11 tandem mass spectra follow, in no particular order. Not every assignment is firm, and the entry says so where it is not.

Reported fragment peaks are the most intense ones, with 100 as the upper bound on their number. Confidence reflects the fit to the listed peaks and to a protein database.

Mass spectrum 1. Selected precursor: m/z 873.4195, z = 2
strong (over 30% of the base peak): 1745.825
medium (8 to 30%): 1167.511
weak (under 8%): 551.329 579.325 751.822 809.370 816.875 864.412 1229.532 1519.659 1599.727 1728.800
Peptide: LIQSHPESAEDLQEK with a sodium ion in place of a proton (+21.982 Da); the site is not settled
P(correct): 40%
Fragment matches:
551.33	a5
579.33	b5
751.82	y13-17^2
816.88	y14^2
864.41	precursor-18^2
1167.51	y10
1229.53	b11
1519.66	y13
1599.73	b14
1745.83	precursor

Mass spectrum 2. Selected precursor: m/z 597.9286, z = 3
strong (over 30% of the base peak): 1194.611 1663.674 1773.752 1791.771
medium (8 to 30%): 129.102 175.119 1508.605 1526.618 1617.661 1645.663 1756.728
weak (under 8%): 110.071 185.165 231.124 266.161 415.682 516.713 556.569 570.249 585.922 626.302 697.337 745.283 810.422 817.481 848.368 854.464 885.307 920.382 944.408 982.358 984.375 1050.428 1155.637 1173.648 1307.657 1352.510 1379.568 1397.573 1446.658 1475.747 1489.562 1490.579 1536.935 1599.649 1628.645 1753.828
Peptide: KHEAFESDLAAHQDR, carrying a calcium ion in place of two protons (+37.947 Da) at an undetermined site
P(correct): 90%
Fragment matches:
110.07	H immonium
175.12	y1
266.16	b2
516.71	y9-18^2
626.30	y5
697.34	y6
810.42	y7
982.36	b8
1050.43	y9
1379.57	y12-18
1397.57	y12
1508.61	y13-18
1526.62	y13
1599.65	b14-18
1617.66	b14
1645.66	y14-18
1663.67	y14
1791.77	precursor

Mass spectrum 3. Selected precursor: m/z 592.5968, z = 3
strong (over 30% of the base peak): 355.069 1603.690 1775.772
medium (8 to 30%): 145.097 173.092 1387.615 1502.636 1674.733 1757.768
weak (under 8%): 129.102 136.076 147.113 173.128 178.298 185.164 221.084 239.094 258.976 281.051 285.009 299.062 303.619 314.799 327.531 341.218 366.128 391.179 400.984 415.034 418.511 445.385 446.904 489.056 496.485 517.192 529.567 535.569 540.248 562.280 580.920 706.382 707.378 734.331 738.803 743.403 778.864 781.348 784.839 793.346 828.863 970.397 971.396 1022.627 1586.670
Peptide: TATDEAYKDPSNLQGK + a calcium ion in place of two protons (+37.947 Da) (site open)
P(correct): 40%
Fragment matches:
129.10	y1-18
136.08	Y immonium
145.10	a2
147.11	y1
173.09	b2
517.19	b9^2
743.40	y7
793.35	y14-18^2
828.86	y15-18^2
1387.62	y12
1502.64	y13
1586.67	y14-17
1603.69	y14
1674.73	y15
1775.77	precursor

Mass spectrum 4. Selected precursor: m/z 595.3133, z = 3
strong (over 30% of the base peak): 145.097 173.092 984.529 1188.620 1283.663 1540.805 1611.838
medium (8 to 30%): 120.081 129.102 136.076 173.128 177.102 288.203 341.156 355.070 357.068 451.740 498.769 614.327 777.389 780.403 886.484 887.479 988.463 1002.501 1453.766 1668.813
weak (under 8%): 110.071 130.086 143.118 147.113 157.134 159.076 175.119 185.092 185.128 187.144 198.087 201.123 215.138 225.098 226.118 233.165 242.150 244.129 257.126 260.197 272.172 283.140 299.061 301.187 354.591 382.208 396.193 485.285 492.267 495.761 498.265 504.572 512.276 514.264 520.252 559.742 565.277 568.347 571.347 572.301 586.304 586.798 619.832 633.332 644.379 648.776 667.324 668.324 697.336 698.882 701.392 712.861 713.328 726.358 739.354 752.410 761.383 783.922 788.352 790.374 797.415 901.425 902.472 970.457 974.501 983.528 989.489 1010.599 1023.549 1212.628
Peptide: TAASGIPYHSEVPVS(fo)LK
P(correct): 85%
Modified residues: formylation on S15; Formula: C80H126N20O26; Mass error: +1.6 ppm; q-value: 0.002
Fragment matches:
110.07	H immonium
129.10	y1-18
130.09	y1-17
136.08	Y immonium
145.10	a2
147.11	y1
159.08	int. AS
173.09	b2
225.10	int. HS
226.12	b3-18
244.13	b3
260.20	y2
512.28	y9^2
571.35	y5
633.33	y11-18^2
698.88	y12^2
713.33	int. PYHSEV
761.38	b8
797.42	y15-18^2
886.48	y8
1023.55	y9
1283.66	y11
1453.77	y13
1540.81	y14
1611.84	y15

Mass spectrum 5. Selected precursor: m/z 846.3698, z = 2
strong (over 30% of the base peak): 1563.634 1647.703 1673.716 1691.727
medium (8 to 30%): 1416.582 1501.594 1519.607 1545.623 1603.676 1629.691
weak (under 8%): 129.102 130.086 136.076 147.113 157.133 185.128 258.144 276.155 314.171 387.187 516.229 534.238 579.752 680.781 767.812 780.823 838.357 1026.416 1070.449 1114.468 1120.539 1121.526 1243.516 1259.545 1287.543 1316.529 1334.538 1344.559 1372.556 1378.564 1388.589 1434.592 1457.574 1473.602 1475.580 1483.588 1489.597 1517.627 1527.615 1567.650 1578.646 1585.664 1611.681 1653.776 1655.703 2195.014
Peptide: IAEFTTNLTEEEEK plus a calcium ion in place of two protons (+37.947 Da), site not determined
P(correct): 90%
Fragment matches:
129.10	y1-18
130.09	y1-17
147.11	y1
157.13	a2
185.13	b2
258.14	y2-18
276.16	y2
314.17	b3
387.19	y3-18
516.23	y4-18
534.24	y4
680.78	y11-18^2
780.82	y13-18^2
1259.55	a11
1287.54	b11
1378.56	y11
1388.59	a12
1416.58	b12
1489.60	y12-18
1517.63	a13
1527.62	b13-18
1545.62	b13
1578.65	y13
1691.73	precursor

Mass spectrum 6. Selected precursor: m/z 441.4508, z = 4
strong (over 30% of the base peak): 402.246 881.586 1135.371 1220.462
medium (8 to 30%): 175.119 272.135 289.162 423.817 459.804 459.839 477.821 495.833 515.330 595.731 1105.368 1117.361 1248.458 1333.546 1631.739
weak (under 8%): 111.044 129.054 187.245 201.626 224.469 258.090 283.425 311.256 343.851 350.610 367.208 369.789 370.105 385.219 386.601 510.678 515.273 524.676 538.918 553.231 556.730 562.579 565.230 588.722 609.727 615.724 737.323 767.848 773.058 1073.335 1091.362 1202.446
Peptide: MPC(cam)TEDYLSLILNR + a calcium ion in place of two protons (+37.947 Da) (site open)
P(correct): 90%
Fragment matches:
175.12	y1
201.63	y3^2
258.09	int. PC(cam)
272.14	y2-17
289.16	y2
385.22	y3-17
402.25	y3
515.33	y4
767.85	y12^2
1117.36	b9-18
1135.37	b9
1220.46	a10
1248.46	b10
1631.74	y13

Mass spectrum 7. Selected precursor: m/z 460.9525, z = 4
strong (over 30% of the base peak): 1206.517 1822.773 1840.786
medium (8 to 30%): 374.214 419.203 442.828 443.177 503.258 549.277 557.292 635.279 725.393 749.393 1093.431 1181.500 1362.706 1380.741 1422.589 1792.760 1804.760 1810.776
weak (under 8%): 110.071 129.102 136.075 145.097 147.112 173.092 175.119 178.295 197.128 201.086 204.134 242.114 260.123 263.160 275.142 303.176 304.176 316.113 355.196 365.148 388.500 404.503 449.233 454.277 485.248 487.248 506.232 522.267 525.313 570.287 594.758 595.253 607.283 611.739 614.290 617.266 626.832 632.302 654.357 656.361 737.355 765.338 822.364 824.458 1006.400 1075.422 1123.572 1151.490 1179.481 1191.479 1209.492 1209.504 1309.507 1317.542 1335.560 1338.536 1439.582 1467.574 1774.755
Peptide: no confident match

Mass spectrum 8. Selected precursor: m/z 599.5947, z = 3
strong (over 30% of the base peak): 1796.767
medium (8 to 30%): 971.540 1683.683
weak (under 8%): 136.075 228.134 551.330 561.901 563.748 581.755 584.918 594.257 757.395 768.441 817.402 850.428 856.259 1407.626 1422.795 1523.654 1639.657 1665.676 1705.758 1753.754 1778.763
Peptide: IC(cam)DQWDALGSLTHSR with a calcium ion in place of two protons (+37.947 Da) (unlocalised)
P(correct): 40%
Fragment matches:
561.90	y14^3
757.40	y7
856.26	b6
1523.65	y13
1665.68	y14-18
1683.68	y14
1796.77	precursor

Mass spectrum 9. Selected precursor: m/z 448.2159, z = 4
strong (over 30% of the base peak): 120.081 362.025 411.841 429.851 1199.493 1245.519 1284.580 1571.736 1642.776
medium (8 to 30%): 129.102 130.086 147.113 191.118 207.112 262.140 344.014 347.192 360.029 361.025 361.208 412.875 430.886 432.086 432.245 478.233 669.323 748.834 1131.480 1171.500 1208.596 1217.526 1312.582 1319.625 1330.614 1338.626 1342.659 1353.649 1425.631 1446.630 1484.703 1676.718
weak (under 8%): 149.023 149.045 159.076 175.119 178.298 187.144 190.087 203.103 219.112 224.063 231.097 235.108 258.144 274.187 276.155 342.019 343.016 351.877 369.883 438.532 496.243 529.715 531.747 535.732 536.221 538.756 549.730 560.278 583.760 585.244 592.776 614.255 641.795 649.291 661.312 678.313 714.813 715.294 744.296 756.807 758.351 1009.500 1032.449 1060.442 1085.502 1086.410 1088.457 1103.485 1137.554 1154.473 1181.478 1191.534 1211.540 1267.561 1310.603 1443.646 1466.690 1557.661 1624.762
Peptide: none found

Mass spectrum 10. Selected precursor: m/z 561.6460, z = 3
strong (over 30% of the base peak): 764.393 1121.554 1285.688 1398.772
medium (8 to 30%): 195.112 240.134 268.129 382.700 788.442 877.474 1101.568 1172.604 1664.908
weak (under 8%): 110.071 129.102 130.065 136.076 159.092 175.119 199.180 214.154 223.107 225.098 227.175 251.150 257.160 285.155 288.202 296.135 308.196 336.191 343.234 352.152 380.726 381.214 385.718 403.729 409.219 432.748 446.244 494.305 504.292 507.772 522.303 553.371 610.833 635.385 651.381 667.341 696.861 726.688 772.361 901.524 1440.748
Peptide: (carb)-QILIASHLPSYELR
P(correct): 40%
Fragment matches:
110.07	H immonium
136.08	Y immonium
175.12	y1
199.18	int. IL-28
225.10	int. SH
227.18	int. IL
251.15	int. HL
257.16	a2
268.13	b2-17
285.16	b2
288.20	y2
296.14	int. ASH
381.21	b3-17
382.70	y6^2
403.73	b7^2
409.22	int. IASH
507.77	y8^2
651.38	b6-18
667.34	y5
764.39	y6
788.44	b7-18
877.47	y7
901.52	b8-18
1101.57	y9
1172.60	y10
1285.69	y11
1398.77	y12

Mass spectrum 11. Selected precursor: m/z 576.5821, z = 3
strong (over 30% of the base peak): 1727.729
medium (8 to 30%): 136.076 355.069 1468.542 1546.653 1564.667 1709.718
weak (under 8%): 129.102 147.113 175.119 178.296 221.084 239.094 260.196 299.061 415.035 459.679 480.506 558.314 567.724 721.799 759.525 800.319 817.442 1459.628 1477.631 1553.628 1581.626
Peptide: YSEKEDKYEEEIK, carrying a calcium ion in place of two protons (+37.947 Da) at an undetermined site
P(correct): 40%
Fragment matches:
129.10	y1-18
136.08	Y immonium
147.11	y1
260.20	y2
459.68	b7^2
1459.63	y11-18
1468.54	b11
1477.63	y11
1546.65	y12-18
1553.63	a12
1564.67	y12
1581.63	b12
1727.73	precursor

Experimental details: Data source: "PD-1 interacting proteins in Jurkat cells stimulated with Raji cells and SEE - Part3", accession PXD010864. The sample originates from Homo sapiens. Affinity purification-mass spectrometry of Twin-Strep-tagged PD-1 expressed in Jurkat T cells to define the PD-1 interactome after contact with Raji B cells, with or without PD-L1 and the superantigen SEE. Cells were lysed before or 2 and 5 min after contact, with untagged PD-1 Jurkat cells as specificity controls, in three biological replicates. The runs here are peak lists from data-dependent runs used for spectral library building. The sample was digested using trypsin. MS/MS acquired on Orbitrap Fusion Lumos. Processing: isotope clusters collapsed and converted to charge 1; other peaks left as measured.